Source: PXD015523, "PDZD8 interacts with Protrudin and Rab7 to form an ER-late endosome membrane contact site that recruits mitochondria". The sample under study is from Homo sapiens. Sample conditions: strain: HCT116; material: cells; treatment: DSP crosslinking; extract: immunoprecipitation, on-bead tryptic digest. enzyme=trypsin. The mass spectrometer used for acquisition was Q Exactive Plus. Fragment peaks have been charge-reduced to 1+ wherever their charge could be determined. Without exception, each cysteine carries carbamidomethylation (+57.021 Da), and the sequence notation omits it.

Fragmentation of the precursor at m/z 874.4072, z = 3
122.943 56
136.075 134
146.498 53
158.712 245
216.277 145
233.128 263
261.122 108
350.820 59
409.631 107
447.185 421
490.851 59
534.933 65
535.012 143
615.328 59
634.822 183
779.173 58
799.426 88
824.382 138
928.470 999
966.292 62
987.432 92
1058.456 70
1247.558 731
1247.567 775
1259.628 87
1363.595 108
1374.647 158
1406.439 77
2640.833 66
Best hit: DVRDTVLEPYADPYYDYEIER
Confidence in the match: 0.90
Modified residues: none
Matched intensity: 57%
Cleavages seen: 6 of 20
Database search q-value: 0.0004
Organism: Homo sapiens
Order not shown by the fragments: D1-L7, P9-A11, P13-Y14, D16-R21
Fragment annotation: 928.470: b8; 1247.558: y9; 447.185: int PYAD; 233.128: int PY-CO; 1374.647: b12; 824.382: y6; 136.075: immonium Y; 261.122: int PY; 987.432: y7; 799.426: b7; 1259.628: b11